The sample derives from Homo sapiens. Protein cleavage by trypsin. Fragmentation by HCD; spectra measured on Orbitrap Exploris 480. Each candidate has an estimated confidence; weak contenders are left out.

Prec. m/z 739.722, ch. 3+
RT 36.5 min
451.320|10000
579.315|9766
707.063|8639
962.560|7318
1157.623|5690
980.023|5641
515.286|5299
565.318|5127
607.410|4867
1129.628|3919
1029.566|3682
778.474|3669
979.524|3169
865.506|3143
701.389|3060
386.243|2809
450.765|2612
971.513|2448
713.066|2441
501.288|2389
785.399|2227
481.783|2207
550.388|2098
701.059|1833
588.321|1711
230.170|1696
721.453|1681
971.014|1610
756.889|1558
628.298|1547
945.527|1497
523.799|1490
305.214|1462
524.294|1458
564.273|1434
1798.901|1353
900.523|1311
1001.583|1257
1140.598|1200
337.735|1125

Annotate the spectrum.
[(451.320, "y1"), (550.388, "y2"), (607.410, "y3"), (721.453, "y4"), (778.474, "y5"), (865.506, "y6"), (962.560, "y7"), (481.783, "y7^2+"), (564.273, "b6^2+"), (628.298, "b7^2+"), (945.527, "y7-NH3"), (386.243, "b4-H3PO4^2+"), (900.523, "b5-H3PO4"), (450.765, "b5-H3PO4^2+"), (1029.566, "b6-H3PO4"), (515.286, "b6-H3PO4^2+"), (1157.623, "b7-H3PO4"), (579.315, "b7-H3PO4^2+"), (756.889, "b11-H3PO4^2+"), (785.399, "b12-H3PO4^2+"), (707.063, "precursor-H3PO4^3+"), (305.214, "intact tag")]

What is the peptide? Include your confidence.
  [TMTpro]-RQLS[Phospho]EEQPSGNGVK[TMTpro]: very strong

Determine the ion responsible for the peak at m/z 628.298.
m/z 628.298 represents b7^2+, namely the first 7 residues (RQLSEEQ), charge 2+.